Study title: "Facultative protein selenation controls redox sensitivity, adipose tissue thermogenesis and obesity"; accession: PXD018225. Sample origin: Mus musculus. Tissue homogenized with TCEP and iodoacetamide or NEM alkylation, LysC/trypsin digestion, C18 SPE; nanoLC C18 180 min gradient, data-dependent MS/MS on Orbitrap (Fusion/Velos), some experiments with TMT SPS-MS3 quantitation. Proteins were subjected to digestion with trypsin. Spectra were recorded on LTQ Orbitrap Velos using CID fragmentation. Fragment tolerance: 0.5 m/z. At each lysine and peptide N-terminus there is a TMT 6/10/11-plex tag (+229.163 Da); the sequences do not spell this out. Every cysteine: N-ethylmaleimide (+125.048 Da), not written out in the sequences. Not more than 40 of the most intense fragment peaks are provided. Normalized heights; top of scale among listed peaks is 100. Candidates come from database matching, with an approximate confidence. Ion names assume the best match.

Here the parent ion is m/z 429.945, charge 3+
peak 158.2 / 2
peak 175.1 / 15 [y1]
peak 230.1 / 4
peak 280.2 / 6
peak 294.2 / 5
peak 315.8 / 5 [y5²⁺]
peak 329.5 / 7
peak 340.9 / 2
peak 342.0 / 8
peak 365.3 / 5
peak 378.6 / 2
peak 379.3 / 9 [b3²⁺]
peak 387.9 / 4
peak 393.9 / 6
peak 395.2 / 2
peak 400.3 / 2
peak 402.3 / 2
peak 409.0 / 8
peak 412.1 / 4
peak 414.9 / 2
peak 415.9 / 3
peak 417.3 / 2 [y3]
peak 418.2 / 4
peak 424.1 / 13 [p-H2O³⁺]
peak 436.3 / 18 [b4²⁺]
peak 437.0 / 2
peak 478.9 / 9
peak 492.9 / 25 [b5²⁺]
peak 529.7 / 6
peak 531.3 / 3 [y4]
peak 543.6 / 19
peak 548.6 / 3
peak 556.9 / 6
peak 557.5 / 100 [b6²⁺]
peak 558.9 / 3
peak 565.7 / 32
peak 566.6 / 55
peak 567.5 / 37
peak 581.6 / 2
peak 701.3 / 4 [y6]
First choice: KAVNLER
Estimated confidence: 99%
Alternatives: none found
Modifications: only the fixed ones; Chemical formula: C51[13C]8H104N14[15N]2O15; Share of listed intensity explained: 43%; Bond coverage: 6 of 6; From protein: Translational activator of cytochrome c oxidase 1 (Taco1, Q8K0Z7); Species: Mus musculus; Observed mass: 1286.813 Da